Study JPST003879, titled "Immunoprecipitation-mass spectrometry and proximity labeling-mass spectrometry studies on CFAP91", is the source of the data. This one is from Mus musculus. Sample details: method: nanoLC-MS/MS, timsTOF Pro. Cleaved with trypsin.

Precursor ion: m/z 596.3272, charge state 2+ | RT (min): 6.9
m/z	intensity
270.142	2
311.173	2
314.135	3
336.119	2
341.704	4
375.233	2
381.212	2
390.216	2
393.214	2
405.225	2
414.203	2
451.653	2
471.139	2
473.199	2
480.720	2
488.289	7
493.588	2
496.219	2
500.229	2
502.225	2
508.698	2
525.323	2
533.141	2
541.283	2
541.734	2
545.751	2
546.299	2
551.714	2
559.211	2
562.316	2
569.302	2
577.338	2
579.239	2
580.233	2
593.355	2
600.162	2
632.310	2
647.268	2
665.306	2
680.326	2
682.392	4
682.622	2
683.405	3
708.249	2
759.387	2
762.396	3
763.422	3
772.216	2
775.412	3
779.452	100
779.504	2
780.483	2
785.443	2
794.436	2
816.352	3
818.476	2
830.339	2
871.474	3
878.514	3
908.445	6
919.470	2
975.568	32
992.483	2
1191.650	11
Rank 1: TDPVPLH[+57.0215]VTR, fair
Precursor neutral mass: 1190.640 Da
Peak assignments:
b3	314.135
y5++	341.704
y3	375.233
PLH[+57.0215] internal	405.225
y8++	488.289
y5	682.392
y6	779.452
y7	878.514
y8	975.568
precursor	1191.650